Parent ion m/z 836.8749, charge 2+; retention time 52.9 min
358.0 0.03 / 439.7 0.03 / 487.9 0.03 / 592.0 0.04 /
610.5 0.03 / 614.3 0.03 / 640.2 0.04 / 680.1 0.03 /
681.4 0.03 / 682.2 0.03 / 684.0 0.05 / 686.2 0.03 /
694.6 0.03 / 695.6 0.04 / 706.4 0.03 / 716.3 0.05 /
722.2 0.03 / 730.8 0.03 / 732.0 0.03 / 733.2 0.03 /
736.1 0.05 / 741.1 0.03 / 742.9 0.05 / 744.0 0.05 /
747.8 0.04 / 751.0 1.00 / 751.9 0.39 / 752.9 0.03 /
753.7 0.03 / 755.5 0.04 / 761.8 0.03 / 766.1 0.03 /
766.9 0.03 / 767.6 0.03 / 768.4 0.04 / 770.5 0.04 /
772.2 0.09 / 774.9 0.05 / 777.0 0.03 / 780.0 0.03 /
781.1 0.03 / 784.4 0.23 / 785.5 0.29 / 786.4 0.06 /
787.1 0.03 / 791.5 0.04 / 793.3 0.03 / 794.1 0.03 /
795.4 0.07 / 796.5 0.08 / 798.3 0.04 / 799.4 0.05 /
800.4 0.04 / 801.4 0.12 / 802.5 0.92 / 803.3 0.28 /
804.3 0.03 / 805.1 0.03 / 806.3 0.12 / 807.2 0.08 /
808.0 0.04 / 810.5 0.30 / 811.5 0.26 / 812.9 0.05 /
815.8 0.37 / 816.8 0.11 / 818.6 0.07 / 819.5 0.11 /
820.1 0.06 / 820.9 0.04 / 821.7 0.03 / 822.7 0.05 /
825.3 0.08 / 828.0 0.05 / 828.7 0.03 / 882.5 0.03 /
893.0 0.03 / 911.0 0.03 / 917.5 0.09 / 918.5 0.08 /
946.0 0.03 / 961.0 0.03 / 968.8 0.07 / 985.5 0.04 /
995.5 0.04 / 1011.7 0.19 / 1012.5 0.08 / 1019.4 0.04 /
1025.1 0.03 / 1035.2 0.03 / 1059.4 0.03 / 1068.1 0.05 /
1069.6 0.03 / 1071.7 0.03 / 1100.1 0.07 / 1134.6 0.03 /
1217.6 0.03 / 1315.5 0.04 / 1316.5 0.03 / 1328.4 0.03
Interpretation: not identified
Observed mass: 1671.735 Da

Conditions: Proteins were proteolysed with trypsin. How were the ions fragmented? By CID. Fragments were measured at unit resolution, so match them within 0.5 m/z.